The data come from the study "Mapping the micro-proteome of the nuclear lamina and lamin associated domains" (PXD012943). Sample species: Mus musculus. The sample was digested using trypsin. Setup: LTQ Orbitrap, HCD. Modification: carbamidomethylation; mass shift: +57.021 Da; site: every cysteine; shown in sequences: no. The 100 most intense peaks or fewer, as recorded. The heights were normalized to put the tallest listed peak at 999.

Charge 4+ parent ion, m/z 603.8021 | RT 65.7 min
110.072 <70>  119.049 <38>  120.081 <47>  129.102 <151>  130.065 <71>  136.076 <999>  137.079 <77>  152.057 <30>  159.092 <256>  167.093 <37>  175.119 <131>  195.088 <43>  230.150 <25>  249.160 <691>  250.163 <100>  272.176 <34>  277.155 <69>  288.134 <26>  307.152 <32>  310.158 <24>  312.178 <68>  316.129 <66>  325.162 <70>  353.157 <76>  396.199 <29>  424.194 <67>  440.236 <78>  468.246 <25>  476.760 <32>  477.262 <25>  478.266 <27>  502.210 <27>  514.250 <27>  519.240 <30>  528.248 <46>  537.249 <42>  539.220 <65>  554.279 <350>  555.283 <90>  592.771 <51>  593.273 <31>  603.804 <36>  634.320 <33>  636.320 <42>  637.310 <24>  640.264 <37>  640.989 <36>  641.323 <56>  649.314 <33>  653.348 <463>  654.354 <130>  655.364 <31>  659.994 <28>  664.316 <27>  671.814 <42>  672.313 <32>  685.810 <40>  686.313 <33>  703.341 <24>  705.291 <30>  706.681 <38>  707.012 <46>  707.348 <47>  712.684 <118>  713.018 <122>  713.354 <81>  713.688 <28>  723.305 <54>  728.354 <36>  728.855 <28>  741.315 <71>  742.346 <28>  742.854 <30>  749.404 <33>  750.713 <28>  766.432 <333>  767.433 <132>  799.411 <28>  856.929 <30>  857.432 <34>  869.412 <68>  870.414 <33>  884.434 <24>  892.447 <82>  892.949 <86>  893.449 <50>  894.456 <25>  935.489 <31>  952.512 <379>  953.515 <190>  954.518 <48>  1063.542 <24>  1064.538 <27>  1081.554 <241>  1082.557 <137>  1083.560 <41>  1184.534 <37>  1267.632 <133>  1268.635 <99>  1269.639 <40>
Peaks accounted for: 175.119 y1, 312.178 y2, 440.236 y3, 554.279 y4, 653.348 y5, 766.432 y6, 952.512 y7, 476.760 y7^2+, 1081.554 y8, 1267.632 y9, 634.320 y9^2+, 799.411 y12^2+, 856.929 y13^2+, 892.447 y14^2+, 640.989 y15^3+, 659.994 y16^3+, 712.684 y18^3+, 277.155 b2, 537.249 y4-NH3, 636.320 y5-NH3, 749.404 y6-NH3, 935.489 y7-NH3, 468.246 y7-NH3^2+, 1063.542 y8-H2O, 249.160 a2, 603.804 parent^4+, 167.093 int(GH-CO), 195.088 int(GH), 230.150 int(TK), 288.134 int(WE-CO), 316.129 int(WE), 353.157 int(GTGH), 502.210 int(WEW), 110.072 imm(H), 136.076 imm(Y), 159.092 imm(W), 137.079 imm(Y) 13C, 250.163 a2 13C, 477.262 y7^2+ 13C, 555.283 y4 13C, 641.323 y15^3+ 13C, 654.354 y5 13C, 713.018 y18^3+ 13C, 713.354 y18^3+ 13C2, 713.688 y18^3+ 13C3, 767.433 y6 13C, 857.432 y13^2+ 13C, 892.949 y14^2+ 13C, 893.449 y14^2+ 13C2, 953.515 y7 13C, 954.518 y7 13C2, 1064.538 y8-H2O 13C, 1082.557 y8 13C, 1083.560 y8 13C2, 1268.635 y9 13C, 1269.639 y9 13C2
Hits: {"YIGTGHADTTKWEWLVNQHR": "firm"}
Mods: none | Elemental formula: C109H158N32O31 | Mass error: +0.9 ppm | Matched intensity: 79% | Cleavages seen: 15 of 19 | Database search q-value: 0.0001 | Source protein: Splicing factor 3B subunit 5 (Sf3b5, Q923D4) | Protein's organism: Mus musculus